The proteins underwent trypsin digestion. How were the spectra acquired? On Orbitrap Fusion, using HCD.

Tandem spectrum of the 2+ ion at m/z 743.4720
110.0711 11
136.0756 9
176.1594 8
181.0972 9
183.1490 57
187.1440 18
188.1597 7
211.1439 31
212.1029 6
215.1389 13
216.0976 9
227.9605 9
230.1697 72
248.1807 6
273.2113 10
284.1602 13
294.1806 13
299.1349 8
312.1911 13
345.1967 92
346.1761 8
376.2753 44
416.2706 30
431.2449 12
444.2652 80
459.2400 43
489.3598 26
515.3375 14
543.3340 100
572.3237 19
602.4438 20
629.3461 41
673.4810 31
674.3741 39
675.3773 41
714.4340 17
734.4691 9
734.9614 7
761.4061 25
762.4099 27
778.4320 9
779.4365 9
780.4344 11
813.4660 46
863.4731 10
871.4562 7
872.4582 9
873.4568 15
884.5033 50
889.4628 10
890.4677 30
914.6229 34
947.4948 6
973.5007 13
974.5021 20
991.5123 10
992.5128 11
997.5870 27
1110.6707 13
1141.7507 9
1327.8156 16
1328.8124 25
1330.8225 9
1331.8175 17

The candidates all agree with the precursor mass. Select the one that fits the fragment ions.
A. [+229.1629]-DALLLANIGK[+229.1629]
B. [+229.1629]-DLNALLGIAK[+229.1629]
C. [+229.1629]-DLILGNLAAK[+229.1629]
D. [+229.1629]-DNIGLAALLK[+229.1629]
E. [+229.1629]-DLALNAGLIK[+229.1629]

D
b and y ions with a match: 4 for A, 6 for B, 4 for C, 14 for D and 8 for E.

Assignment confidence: 99%
Identified fragments: whole tag (230.1697), b1 (345.1967), y1 (376.2753), a2 (431.2449), b2 (459.2400), y2 (489.3598), b3 (572.3237), y3 (602.4438), b4 (629.3461), y4 (673.4810), p-18^2+ (734.4691), p-17^2+ (734.9614), b6 (813.4660), b7 (884.5033), y7 (914.6229), b8 (997.5870), b9 (1110.6707), y9 (1141.7507)